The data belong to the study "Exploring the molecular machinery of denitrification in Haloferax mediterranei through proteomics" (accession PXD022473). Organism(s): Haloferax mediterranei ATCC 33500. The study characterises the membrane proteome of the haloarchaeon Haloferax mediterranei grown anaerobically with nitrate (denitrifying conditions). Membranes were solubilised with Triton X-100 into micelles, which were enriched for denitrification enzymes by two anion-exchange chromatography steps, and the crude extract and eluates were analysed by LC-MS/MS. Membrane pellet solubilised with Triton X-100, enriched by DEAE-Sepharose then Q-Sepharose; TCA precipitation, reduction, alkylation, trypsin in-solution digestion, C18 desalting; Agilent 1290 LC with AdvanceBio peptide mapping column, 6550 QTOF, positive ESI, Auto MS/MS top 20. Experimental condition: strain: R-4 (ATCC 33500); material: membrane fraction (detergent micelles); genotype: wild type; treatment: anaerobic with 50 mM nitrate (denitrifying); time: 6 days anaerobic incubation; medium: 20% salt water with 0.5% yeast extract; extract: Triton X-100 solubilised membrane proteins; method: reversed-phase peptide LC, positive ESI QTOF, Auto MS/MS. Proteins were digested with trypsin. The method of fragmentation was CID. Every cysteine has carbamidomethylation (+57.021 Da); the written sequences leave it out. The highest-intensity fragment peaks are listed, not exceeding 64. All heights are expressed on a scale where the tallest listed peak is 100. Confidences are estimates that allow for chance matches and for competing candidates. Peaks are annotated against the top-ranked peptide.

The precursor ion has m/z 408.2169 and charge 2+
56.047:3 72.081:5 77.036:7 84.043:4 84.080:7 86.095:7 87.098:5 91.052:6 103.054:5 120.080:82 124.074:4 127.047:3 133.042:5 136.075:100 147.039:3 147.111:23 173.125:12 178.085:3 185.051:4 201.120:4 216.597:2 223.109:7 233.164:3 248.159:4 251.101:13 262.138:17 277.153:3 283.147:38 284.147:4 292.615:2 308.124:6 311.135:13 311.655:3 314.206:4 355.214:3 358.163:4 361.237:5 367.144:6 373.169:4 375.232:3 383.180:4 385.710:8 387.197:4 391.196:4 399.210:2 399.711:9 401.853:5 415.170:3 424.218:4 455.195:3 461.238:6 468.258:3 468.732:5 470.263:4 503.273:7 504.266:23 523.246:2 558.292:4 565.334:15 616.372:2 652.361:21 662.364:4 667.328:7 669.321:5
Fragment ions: 84.080 = imm K-NH3, 86.095 = imm L/I, 120.080 = imm F, 136.075 = imm Y, 147.111 = y1, 223.109 = a2, 248.159 = y2, 251.101 = b2, 308.124 = b3, 361.237 = y3, 399.210 = precursor-H2O++, 399.711 = precursor-NH3++, 455.195 = b4, 565.334 = y5, 652.361 = y6, 669.321 = b6
Best match: YSGFITK (0.99)
PTMs: none
Precursor error: -4.0 ppm
Share of listed intensity explained: 52%
Bonds covered: 6 of 6
Protein match: Signal peptidase (sec11, I3R0I7)
Protein positions: 173-179